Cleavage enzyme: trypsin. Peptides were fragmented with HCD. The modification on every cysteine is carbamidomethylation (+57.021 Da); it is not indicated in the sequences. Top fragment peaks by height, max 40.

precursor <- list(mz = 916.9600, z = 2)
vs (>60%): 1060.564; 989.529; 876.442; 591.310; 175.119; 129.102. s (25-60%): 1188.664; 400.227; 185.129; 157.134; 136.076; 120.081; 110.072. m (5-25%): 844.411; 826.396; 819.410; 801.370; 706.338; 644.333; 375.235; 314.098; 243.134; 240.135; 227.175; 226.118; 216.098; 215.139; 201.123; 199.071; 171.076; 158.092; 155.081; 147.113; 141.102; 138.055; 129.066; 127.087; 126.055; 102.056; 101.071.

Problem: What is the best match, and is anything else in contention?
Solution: ALEDSEKALGLDSESIR (90%)

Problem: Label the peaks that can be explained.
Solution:
m/z 175.119: y1
m/z 375.235: y3
m/z 591.310: y5
m/z 706.338: y6
m/z 876.442: y8
m/z 989.529: y9
m/z 1060.564: y10
m/z 1188.664: y11
m/z 185.129: b2
m/z 844.411: b8
m/z 158.092: y1-NH3
m/z 826.396: b8-H2O
m/z 157.134: a2
m/z 201.123: internal-SI
m/z 215.139: internal-LE-CO
m/z 243.134: internal-LE
m/z 102.056: Imm-E

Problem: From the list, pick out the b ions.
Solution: b2 and b8.